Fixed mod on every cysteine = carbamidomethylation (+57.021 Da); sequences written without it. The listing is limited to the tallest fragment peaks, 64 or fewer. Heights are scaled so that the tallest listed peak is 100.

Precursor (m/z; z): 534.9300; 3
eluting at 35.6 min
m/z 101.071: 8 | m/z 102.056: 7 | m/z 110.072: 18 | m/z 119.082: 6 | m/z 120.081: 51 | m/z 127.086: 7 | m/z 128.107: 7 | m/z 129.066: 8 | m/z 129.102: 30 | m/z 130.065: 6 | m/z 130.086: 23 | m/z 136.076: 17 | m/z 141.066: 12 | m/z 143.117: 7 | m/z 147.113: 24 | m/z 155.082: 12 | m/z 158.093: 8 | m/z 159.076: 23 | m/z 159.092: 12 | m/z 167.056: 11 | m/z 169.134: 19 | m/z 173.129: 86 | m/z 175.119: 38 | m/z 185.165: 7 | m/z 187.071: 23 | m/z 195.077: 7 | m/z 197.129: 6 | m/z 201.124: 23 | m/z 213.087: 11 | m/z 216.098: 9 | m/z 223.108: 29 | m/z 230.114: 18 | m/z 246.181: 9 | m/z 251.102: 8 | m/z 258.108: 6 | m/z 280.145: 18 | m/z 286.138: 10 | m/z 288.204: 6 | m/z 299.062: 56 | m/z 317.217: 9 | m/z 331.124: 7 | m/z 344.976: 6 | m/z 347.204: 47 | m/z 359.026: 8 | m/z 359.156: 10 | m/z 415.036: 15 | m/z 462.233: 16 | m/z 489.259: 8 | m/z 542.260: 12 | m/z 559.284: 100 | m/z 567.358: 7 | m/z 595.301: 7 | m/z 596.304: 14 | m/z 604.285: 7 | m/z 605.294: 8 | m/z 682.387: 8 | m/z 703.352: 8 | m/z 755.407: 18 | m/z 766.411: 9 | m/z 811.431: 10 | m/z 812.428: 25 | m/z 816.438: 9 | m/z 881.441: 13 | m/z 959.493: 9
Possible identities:
- N(deam)AVTQEFGPVPDTAR | 0.99
Mods: deamidation on N1
Formula: C69H107N19O25
Theoretical neutral mass: 1601.7686 Da
Explained intensity: 42%
Protein match: Aconitate hydratase, mitochondrial (ACO2, Q99798)
Observed mass: 1601.768 Da
Order not shown by the fragments: N1-A2, T4-E6, P9-V10, T13-A14
What each peak is: 101.071 [Imm-Q] | 102.056 [Imm-E] | 120.081 [Imm-F] | 158.093 [y1-17] | 159.076 [a2] | 175.119 [y1] | 187.071 [b2] | 223.108 [y4-17(2+)] | 280.145 [y5(2+)] | 286.138 [b3] | 347.204 [y3] | 359.156 [int(TQE)] | 462.233 [y4] | 542.260 [y5-17] | 559.284 [y5] | 755.407 [y7] | 812.428 [y8] | 959.493 [y9]

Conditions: The specimen is from Homo sapiens. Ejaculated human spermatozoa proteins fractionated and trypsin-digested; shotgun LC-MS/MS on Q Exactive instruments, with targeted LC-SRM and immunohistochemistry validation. Recorded for this sample: material: ejaculated spermatozoa. Digestion of the proteins employed trypsin. Precursor fragmentation: HCD.